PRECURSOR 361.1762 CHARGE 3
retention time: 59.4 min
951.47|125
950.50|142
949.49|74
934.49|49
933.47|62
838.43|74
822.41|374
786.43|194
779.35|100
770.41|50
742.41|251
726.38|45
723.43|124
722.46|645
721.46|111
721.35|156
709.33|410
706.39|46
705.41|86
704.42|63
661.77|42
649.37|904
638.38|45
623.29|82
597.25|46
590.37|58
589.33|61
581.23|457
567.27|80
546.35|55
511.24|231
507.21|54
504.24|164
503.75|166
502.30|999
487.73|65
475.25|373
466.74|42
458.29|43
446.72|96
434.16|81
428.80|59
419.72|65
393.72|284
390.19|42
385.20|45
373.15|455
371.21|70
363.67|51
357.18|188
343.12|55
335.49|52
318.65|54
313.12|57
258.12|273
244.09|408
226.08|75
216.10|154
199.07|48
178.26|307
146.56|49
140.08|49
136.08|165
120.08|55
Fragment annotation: y2 = 313.12 | y4 = 597.25 | y6 = 838.43 | y6^2 = 419.72 | z3 = 434.16 | z4 = 581.23 | z5 = 709.33 | z6 = 822.41 | b2 = 244.09 | b3 = 357.18 | b6^2 = 385.20 | b7^2 = 466.74 | c4 = 502.30 | c5 = 649.37 | c6 = 786.43 | c6^2 = 393.72 | c7 = 949.49 | c7^2 = 475.25 | b2-H2O = 226.08 | a2 = 216.10 | F immonium = 120.08 | Y immonium = 136.08
Peptide call: NELKFHYM
Probability correct: 99%
Theoretical neutral mass: 1080.5063 Da
Precursor mass error: +0.5 ppm
Share of listed intensity explained: 53%
Source protein: Trafficking protein particle complex subunit 2-like protein (TRAPPC2L, Q9UL33)
Protein positions: 24-31
Protein's organism: Homo sapiens
Measured neutral mass: 1080.507 Da

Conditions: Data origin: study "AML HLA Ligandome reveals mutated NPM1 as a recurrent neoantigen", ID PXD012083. The sample was sourced from Homo sapiens. Sample conditions: clinical group: acute myeloid leukemia; extract: HLA-bound peptides (immunoprecipitation). A protease was not used on the sample before the peptides were measured. Which fragmentation method? EThcD.